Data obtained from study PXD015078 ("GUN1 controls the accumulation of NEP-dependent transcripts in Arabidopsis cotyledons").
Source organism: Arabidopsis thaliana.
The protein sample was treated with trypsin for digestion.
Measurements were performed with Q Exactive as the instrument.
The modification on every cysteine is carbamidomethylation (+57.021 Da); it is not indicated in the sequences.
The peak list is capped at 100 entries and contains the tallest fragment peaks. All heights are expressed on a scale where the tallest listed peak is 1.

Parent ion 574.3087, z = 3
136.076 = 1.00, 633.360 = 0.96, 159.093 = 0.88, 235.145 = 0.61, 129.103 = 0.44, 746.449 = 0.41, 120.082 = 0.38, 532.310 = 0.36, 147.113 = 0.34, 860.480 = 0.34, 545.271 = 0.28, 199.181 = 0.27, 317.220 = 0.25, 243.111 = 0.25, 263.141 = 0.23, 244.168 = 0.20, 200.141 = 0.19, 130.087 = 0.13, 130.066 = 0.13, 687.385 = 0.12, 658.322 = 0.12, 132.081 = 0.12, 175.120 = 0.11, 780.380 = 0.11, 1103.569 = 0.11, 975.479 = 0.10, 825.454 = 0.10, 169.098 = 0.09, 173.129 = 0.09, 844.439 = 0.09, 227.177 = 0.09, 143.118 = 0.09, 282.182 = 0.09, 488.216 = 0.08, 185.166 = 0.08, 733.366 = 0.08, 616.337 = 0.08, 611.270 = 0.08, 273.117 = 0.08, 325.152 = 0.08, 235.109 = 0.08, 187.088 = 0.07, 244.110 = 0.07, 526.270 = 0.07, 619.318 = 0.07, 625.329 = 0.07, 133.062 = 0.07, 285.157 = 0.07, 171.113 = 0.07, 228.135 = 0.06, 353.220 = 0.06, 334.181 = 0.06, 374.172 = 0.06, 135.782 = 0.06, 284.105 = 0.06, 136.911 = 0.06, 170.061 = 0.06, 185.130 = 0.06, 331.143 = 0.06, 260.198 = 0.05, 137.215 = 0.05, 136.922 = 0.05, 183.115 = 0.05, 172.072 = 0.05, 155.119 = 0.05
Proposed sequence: VYAGNLGWNLTSQGLK - almost certain
Modified residues: none
Chemical formula: C78H121N21O23
Bond coverage: 10 of 15
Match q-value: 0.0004
Measured neutral mass: 1719.904 Da
Explained peaks: y1 = 147.113 | y2 = 260.198 | y3 = 317.220 | y5 = 532.310 | y6 = 633.360 | y7 = 746.449 | y8 = 860.480 | y10 = 1103.569 | b2 = 263.141 | b3 = 334.181 | b9 = 975.479 | y1-18 = 129.103 | y1-17 = 130.087 | y6-17 = 616.337 | b5-17 = 488.216 | b7-17 = 658.322 | a2 = 235.145 | int. LG-28 = 143.118 | int. LG = 171.113 | int. GN = 172.072 | int. NL-28 = 200.141 | int. NL = 228.135 | int. YA = 235.109 | int. AGN = 243.111 | int. GW = 244.110 | int. GNL = 285.157 | int. TSQG = 374.172 | imm Y = 136.076 | imm W = 159.093